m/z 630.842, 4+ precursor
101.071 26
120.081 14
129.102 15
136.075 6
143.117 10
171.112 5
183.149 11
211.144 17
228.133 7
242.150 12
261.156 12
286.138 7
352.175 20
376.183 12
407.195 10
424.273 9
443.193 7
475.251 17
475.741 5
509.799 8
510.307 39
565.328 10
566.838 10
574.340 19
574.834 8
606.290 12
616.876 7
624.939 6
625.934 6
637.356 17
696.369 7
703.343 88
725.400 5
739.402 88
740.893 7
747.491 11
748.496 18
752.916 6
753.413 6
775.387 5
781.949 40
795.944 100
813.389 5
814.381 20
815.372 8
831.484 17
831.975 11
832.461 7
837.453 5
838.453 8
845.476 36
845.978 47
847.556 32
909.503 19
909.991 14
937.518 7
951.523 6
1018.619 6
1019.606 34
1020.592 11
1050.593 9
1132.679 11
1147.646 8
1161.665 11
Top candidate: FFRLDRDIPIFGLVQPMVDGGK 0.90
Monoisotopic mass: 2519.3359 Da
Cleavages seen: 10 of 21
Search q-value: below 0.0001
Protein: NADH-quinone oxidoreductase subunit H (nuoH, B2ULY6)
Stretches of unproven order: F1-D7, I8-I10, F11-G12, G20-K22
Fragment matches:
101.071  imm(Q)
120.081  imm(F)
129.102  y1-H2O
143.117  GL-CO internal
171.112  GL internal
183.149  IP-CO internal
211.144  IP internal
228.133  VQ internal
261.156  y3
352.175  y7²⁺
376.183  y4
407.195  y8-H2O²⁺
443.193  PMVD internal
475.251  y5
475.741  b7²⁺
606.290  y6
637.356  b10²⁺
703.343  y7
739.402  b12²⁺
795.944  b13²⁺
813.389  y8-H2O
814.381  y8-NH3
845.476  b14²⁺
845.978  b14²⁺ M+1
909.503  b15²⁺

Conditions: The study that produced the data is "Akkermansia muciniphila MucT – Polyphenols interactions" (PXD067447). Species: Akkermansia muciniphila ATCC BAA-835. Recorded for this sample: strain: MucT (ATCC BAA-835); material: cells; medium: basal medium; treatment: vehicle control; time: 21 h. The digesting enzyme was trypsin. The peptide ions were fragmented by HCD; the mass spectrometer was Orbitrap Exploris 480.